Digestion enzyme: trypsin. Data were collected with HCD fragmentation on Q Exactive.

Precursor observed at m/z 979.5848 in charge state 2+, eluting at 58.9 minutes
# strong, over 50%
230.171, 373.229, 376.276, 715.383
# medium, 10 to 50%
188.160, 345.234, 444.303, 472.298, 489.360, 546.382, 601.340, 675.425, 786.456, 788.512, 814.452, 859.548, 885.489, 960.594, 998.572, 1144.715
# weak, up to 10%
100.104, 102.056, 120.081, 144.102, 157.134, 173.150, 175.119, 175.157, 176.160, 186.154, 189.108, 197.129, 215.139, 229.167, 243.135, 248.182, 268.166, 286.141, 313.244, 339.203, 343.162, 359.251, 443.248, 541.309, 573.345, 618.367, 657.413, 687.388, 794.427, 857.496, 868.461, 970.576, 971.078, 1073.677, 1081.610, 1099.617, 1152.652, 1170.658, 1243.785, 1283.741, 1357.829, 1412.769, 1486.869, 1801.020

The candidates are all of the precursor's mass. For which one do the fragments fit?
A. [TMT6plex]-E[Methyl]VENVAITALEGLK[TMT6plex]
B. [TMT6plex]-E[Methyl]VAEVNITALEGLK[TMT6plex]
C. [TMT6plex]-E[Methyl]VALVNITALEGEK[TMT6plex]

Final answer: A, [TMT6plex]-E[Methyl]VENVAITALEGLK[TMT6plex].

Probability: 90%
What each peak is: 230.171: intact tag; 373.229: b1; 715.383: b4; 376.276: y1; 546.382: y3; 885.489: b6; 601.340: b3; 814.452: b5; 472.298: b2; 345.234: a1; 960.594: y7; 675.425: y4; 786.456: a5; 998.572: b7; 444.303: a2; 1144.715: y9; 788.512: y5; 489.360: y2; 859.548: y6; 687.388: a4; 1073.677: y8; 573.345: a3; 971.078: p-NH3++; 1099.617: b8; 1081.610: b8-H2O; 1152.652: b9-H2O; 970.576: p-H2O++; 657.413: y4-H2O; 1357.829: y11; 1486.869: y12; 1170.658: b9; 343.162: int. VEN; 1283.741: b10; 215.139: int. IT; 857.496: a6; 1243.785: y10; 243.135: int. LE; 197.129: int. IT-H2O; 359.251: y1-NH3; 102.056: imm. E; 868.461: b6-NH3